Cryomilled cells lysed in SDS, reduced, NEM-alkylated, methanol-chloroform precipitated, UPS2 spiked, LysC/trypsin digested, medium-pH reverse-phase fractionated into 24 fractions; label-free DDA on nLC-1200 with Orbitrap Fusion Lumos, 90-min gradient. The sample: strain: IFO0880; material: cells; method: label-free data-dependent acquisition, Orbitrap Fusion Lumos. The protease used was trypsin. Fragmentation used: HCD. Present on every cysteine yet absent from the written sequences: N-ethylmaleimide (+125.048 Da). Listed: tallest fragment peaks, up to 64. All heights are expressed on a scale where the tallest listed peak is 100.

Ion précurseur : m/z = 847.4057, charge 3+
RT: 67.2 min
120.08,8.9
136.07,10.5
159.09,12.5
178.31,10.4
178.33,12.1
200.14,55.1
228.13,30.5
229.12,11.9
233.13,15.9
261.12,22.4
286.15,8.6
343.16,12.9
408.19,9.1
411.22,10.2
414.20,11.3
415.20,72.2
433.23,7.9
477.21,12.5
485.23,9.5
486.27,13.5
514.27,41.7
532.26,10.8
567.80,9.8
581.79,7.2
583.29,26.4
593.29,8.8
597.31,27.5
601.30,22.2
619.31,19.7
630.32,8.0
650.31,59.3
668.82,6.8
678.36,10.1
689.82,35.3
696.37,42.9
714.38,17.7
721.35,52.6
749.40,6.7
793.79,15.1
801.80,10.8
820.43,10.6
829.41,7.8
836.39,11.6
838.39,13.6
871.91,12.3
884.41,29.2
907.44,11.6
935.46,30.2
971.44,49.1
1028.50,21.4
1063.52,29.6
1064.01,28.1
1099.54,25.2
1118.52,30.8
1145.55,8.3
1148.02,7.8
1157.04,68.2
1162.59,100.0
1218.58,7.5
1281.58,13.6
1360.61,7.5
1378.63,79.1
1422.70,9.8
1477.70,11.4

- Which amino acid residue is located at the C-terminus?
  K, lysine.

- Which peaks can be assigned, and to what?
  b11 1162.59
y13 1378.63
y22++ 1157.04
y7 650.31
a2 200.14
y8 721.35
y10 971.44
y13++ 689.82
y11 1118.52
b2 228.13
b9 935.46
b10 1063.52
y9 884.41
y20++ 1064.01
y21++ 1099.54
internal PY 261.12
y19++ 1028.50
internal PY-CO 233.13
y12 1281.58
b3 343.16
y10-H2O++ 477.21
y16++ 871.91
internal LD 229.12
y17++ 907.44
y14 1477.70
b4 414.20
b10++ 532.26
immonium Y 136.07
b13 1422.70
b5 485.23
internal PYF 408.19
immonium F 120.08
y6 593.29
b11-NH3 1145.55
b12++ 630.32
y13-H2O 1360.61
b11++ 581.79

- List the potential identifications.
  NLDAALEAHQVPYFSYAGSSNASK
Reliability: secure, 99%